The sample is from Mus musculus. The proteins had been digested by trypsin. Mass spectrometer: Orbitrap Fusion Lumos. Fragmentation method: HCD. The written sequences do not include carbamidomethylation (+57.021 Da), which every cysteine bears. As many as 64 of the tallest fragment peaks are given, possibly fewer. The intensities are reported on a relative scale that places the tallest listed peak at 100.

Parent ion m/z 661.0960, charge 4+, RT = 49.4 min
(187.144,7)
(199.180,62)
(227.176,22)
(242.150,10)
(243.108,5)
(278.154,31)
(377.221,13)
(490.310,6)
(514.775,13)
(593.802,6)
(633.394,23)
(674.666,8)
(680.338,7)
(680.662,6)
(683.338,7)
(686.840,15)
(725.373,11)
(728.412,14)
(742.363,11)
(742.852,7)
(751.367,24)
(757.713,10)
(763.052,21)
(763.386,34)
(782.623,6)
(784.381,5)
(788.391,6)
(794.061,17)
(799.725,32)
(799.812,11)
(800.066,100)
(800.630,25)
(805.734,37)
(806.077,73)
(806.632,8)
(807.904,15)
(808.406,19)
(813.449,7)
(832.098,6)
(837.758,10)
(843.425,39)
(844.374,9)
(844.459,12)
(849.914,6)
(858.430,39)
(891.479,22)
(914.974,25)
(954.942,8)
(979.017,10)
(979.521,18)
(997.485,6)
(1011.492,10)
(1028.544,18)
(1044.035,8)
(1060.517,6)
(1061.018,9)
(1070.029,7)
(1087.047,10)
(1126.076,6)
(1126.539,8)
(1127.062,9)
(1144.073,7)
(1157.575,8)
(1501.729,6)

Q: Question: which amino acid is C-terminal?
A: Lysine [K].

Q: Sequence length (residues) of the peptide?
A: 22 amino acid residues.

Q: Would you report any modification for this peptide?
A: No reportable modification.

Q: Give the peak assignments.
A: {"y2 +MK": 278.154, "y3 +V": 377.221, "y4 +L": 490.310, "y6 +TH": 728.412, "y7 +Y": 891.479, "y8 +H": 1028.544, "y8++": 514.775, "y9 +E": 1157.575, "y11++ +NT": 686.840, "y12 +E": 1501.729, "y12++": 751.367, "y13++ +I": 807.904, "y14++ +T": 858.430, "y15++ +I": 914.974, "y16++ +K": 979.017, "y18++ +SE": 1087.047, "y19++ +N": 1144.073, "y19+++": 763.052, "y20+++ +Q": 805.734, "y21+++ +L": 843.425, "b2 +LL": 227.176, "b7": 813.449, "y8-NH3": 1011.492, "y12-H2O++": 742.363, "y12-NH3++": 742.852, "y14-NH3++": 849.914, "a2": 199.180, "LQ internal": 242.150, "QN internal": 243.108, "y19+++ isotope": 763.386, "y13++ isotope": 808.406, "y16++ isotope": 979.521}

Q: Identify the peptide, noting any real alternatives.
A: LLQNSEKITIENTEHYTHLVMK
Confidence in the match: 0.99

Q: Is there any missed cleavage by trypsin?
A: 1, after K7.

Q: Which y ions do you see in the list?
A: y2, y3, y4, y6, y7, y8, y9, y11, y12, y13, y14, y15, y16, y18, y19, y20 and y21.

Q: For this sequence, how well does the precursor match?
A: The calculated m/z comes out at 661.0968, for an error of -1.2 ppm.